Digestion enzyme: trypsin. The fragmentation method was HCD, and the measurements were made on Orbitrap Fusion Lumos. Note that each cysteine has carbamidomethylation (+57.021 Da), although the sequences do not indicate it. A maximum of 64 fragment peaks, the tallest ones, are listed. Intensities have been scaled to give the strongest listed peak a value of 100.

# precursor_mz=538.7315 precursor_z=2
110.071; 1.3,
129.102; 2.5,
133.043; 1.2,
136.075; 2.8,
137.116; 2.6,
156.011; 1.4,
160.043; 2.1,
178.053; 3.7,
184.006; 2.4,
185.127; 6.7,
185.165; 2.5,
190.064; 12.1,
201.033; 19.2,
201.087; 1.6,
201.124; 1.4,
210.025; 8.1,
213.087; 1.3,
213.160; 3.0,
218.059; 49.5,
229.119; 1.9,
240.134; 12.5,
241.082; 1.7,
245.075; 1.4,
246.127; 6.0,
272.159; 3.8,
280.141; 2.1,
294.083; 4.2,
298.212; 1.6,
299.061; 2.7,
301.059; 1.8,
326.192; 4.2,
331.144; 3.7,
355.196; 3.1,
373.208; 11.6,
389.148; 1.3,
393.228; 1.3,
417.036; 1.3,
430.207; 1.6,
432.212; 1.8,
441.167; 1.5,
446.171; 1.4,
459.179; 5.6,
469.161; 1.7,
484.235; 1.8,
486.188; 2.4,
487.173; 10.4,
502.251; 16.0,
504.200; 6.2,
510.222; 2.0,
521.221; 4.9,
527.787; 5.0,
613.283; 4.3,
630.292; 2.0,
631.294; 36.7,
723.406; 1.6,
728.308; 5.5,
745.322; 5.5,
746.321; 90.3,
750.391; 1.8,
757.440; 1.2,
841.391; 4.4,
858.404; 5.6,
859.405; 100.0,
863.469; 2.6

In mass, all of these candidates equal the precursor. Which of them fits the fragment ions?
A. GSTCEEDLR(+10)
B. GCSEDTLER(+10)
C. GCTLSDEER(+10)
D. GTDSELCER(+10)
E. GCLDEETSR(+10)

E, which is GCLDEETSR(+10).

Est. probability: 99%
Labelled peaks: 185.127 -> y1+ +R(+10), 272.159 -> y2+ +S, 373.208 -> y3+ +T, 502.251 -> y4+ +E, 631.294 -> y5+ +E, 746.321 -> y6+ +D, 859.405 -> y7+ +L, 430.207 -> y7++, 510.222 -> y8++ +C, 218.059 -> b2+ +GC, 331.144 -> b3+ +L, 446.171 -> b4+ +D, 355.196 -> y3-H2O+, 484.235 -> y4-H2O+, 613.283 -> y5-H2O+, 728.308 -> y6-H2O+, 841.391 -> y7-H2O+, 190.064 -> a2+, 201.124 -> internal LD-CO, 229.119 -> internal LD, 245.075 -> internal DE, 389.148 -> internal CLD, 133.043 -> imm(C(cam))